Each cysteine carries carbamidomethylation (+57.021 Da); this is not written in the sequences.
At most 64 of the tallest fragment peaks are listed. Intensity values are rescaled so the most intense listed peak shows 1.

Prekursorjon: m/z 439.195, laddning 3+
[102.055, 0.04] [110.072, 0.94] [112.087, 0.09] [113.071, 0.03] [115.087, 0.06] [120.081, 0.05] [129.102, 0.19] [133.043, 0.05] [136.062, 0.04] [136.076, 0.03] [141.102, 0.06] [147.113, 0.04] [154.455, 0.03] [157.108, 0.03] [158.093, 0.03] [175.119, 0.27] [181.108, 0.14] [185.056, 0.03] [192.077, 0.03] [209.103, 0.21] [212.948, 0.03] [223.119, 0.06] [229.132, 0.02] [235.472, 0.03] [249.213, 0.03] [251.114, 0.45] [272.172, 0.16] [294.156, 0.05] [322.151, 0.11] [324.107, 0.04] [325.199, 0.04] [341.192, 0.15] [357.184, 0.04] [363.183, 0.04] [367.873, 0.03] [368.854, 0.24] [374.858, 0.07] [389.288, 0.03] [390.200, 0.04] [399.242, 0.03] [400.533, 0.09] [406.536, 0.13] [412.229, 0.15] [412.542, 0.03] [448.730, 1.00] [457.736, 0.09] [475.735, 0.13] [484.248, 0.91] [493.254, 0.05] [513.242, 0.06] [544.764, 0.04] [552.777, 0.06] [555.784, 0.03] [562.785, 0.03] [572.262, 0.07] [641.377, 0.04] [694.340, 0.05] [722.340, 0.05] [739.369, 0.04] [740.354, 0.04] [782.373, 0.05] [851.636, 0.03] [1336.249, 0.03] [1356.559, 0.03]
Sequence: [Acetyl]-AHAPARCPS[Phospho]AR, 99%
PTMs: acetylation on the N-terminus and phosphorylation on S9
Chemical formula: C50H83N20O18PS
Intensity explained: 66%
Backbone bonds with an ion: 3 of 10
Protein's organism: Homo sapiens
Stretches of unproven order: A1-H2, P4-A10
Labelled peaks: Imm-H (110.07), Imm-R-NH3 (112.09), Imm-C(cam) (133.04), y1-H2O (157.11), y1-NH3 (158.09), y1 (175.12), int(HA-CO) (181.11), int(HA) (209.10), a2 (223.12), y2-NH3 (229.13), b2 (251.11), a3 (294.16), b3 (322.15), int(PAR) (325.20), p-H3PO4+++ (406.54), y4-H3PO4 (412.23), y8-H3PO4++ (448.73), y9-H3PO4++ (484.25), y10-H3PO4++ (552.78), y5-H3PO4 (572.26)

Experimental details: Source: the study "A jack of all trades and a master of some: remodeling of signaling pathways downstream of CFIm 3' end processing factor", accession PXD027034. Biological source: Homo sapiens. Conditions of this sample: material: cultured cells (cell line). Data acquired on Q Exactive HF.